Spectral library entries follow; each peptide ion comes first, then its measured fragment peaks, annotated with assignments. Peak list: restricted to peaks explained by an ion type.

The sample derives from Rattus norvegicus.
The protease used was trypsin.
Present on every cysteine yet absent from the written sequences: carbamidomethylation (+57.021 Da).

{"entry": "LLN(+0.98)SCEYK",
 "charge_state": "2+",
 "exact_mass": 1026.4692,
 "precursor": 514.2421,
 "mzs": [199.181, 801.308, 310.176, 129.102, 147.113, 686.281, 133.043, 136.076, 227.175, 345.087, 130.086, 492.140, 914.390, 363.097, 377.113, 421.208, 102.055, 599.250, 292.166, 453.144, 439.222, 783.295, 784.285, 316.150, 101.108],
 "intensities": [100, 51, 45, 42, 26, 25, 23, 21, 18, 17, 17, 13, 13, 12, 11, 10, 10, 10, 9, 6, 6, 4, 3, 3, 3],
 "annotation": ["a2", "y6", "y2", "y1-18", "y1", "y5", "immonium C(cam)", "immonium Y", "b2", "internal N(+0.98)SC-18", "y1-17", "internal N(+0.98)SCE", "y7", "internal N(+0.98)SC", "internal SCE", "y3-18", "immonium E", "y4", "y2-18", "internal CEY", "y3", "y6-18", "y6-17", "internal LN(+0.98)S", "immonium K"]}
Assignment confidence: very strong

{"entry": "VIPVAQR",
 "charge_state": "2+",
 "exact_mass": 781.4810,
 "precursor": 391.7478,
 "mzs": [570.336, 185.165, 374.215, 169.134, 473.284, 285.672, 175.119, 197.129, 200.103, 357.188, 213.160, 286.151, 268.165, 553.308, 158.093, 303.179],
 "intensities": [100, 73, 71, 64, 59, 35, 29, 19, 12, 9, 9, 8, 6, 6, 5, 4],
 "annotation": ["y5", "a2", "y3", "internal PV-28", "y4", "y5(2+)", "y1", "internal PV", "internal AQ", "y3-17", "b2", "y2-17", "internal PVA", "y5-17", "y1-17", "y2"]}
Assignment confidence: very strong

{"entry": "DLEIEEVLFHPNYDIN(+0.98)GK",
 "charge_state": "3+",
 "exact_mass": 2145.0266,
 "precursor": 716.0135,
 "mzs": [201.123, 229.118, 110.072, 120.081, 204.134, 129.102, 358.161, 921.430, 215.139, 259.092, 102.055, 243.134, 319.161, 147.113, 490.193, 136.076, 130.086, 372.176, 340.150, 432.246, 285.134, 212.103, 241.082, 471.243, 186.124, 225.123, 231.098, 603.278, 718.304, 1058.488, 1040.477, 233.165, 1205.558, 187.108, 211.108, 235.119, 257.139, 398.220, 710.334, 301.151, 547.273, 529.749, 824.376, 354.166, 375.166, 501.221, 261.160, 903.419, 453.236, 213.160, 393.140, 342.203],
 "intensities": [100, 35, 23, 20, 19, 18, 17, 17, 15, 13, 12, 10, 10, 10, 8, 7, 6, 6, 5, 5, 4, 4, 4, 4, 4, 3, 3, 3, 3, 3, 3, 3, 3, 2, 2, 2, 2, 2, 2, 2, 2, 2, 2, 2, 2, 2, 2, 2, 2, 2, 1, 1],
 "annotation": ["a2", "b2", "immonium H", "immonium F", "y2", "y1-18", "b3", "y8", "internal LE-28", "internal EE", "immonium E", "internal LE", "y3", "y1", "internal PNYD", "immonium Y", "y1-17", "internal EIE", "b3-18", "y4", "internal FH", "internal PN", "internal EE-18", "b4", "y2-18", "internal LE-18", "internal EE-28", "y10(2+)", "internal PNYDIN(+0.98)", "y9", "y9-18", "internal LF-28", "y10", "y2-17", "b2-18", "internal HP", "internal FH-28", "internal LFH", "y6", "y3-18", "y5", "y9(2+)", "y7", "internal EIE-18", "internal PNY", "internal EIEE", "internal LF", "y8-18", "b4-18", "internal VL", "internal NYD", "internal EVL"]}
Assignment confidence: very strong

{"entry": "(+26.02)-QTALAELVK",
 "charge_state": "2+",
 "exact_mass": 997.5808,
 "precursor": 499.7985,
 "mzs": [147.113, 130.086, 129.102, 314.171, 127.087, 559.345, 246.181, 672.429, 101.071, 743.466, 256.129, 102.055, 228.134, 155.081, 385.208, 359.265, 327.166, 238.118, 488.308, 440.250, 239.103, 427.255, 423.223, 256.165, 640.329, 309.155, 286.176, 511.286, 470.297],
 "intensities": [100, 67, 67, 63, 45, 44, 37, 27, 24, 24, 21, 19, 19, 19, 19, 18, 15, 14, 14, 11, 10, 10, 9, 9, 7, 7, 7, 6, 6],
 "annotation": ["y1", "y1-17", "y1-18", "internal LAE", "a1", "y5", "y2", "y6", "immonium Q", "y7", "b2", "immonium E", "a2", "b1", "internal ALAE", "y3", "b3", "b2-18", "y4", "b4", "b2-17", "internal LAEL", "b4-17", "internal ALA", "b6", "b3-18", "internal TAL", "b5", "y4-18"]}
Assignment confidence: strong